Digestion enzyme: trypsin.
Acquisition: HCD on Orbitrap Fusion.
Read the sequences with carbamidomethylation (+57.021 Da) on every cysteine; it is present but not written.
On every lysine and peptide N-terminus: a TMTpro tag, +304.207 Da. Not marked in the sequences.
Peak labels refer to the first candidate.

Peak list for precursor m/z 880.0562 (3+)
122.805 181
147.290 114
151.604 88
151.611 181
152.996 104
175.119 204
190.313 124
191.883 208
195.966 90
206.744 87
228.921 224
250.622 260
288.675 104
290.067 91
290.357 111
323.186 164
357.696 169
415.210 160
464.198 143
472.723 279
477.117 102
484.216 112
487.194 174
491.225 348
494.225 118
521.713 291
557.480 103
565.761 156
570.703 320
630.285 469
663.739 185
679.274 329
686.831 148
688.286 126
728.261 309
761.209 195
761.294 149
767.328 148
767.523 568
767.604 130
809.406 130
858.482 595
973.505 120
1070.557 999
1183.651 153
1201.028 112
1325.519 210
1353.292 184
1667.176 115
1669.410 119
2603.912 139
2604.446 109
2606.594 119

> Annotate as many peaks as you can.
175.119 → y1
288.675 → b2++
323.186 → b3-H3PO4++
464.198 → b5-H3PO4++
521.713 → b6-H3PO4++
570.703 → b6++
663.739 → b7++
679.274 → b8-H3PO4++
728.261 → b8++
858.482 → y8
973.505 → y9
1070.557 → y10
1183.651 → y11

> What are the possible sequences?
{"RDS(ph)S(ph)DDWEIPDGQITVGQR": 0.99}

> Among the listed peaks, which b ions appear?
b2, b6, b7 and b8.

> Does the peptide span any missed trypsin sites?
1, after R1.

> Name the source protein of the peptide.
Serine/threonine-protein kinase B-raf (Braf, P28028), residues 429 to 447.

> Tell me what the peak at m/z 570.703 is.
Assignment for m/z 570.703: b6++, i.e. the first 6 residues (RDSSDD), charge 2+.